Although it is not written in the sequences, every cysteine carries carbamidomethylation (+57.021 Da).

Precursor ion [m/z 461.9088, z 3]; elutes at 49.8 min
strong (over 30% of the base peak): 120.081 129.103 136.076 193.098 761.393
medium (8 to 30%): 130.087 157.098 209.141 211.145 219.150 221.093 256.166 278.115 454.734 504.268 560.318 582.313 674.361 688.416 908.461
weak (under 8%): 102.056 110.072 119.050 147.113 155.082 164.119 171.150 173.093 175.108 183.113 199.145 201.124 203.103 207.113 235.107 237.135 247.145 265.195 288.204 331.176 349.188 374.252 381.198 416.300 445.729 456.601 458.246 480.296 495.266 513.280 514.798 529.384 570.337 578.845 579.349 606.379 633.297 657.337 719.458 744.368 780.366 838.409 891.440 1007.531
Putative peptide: GYGVVFSNGERAK (confidence 0.99)
Modified residues: none | Elemental formula: C61H94N18O19 | Intensity explained: 79% | From protein: Cytochrome P450 2A6 (CYP2A6, P11509) | Protein positions: 113-125 | Protein's organism: Homo sapiens | Precursor neutral mass: 1382.705 Da | Residues the ladder does not order: G1-Y2, G9-E10, R11-A12
Assignments: imm. E (102.056) | imm. F (120.081) | y1-H2O (129.103) | y1-NH3 (130.087) | imm. Y (136.076) | y1 (147.113) | int. GV (157.098) | int. VV-CO (171.150) | a2 (193.098) | int. VV (199.145) | y2-NH3 (201.124) | int. FS-CO (207.113) | int. VF-CO (219.150) | b2 (221.093) | int. FS (235.107) | int. VF (247.145) | int. GVV (256.166) | b3 (278.115) | y3 (374.252) | y7²⁺ (381.198) | y8-H2O²⁺ (445.729) | y8²⁺ (454.734) | b5-H2O (458.246) | y9-H2O²⁺ (495.266) | y9²⁺ (504.268) | y5 (560.318) | y11²⁺ (582.313) | y6-NH3 (657.337) | y6 (674.361) | y7-NH3 (744.368) | y7 (761.393) | y8-NH3 (891.440) | y8 (908.461) | y9 (1007.531)

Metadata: The sample is from Homo sapiens. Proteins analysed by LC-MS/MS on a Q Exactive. Conditions of this sample: method: Q Exactive, LC-MS/MS. Enzyme used for proteolysis: trypsin. Fragmented using HCD.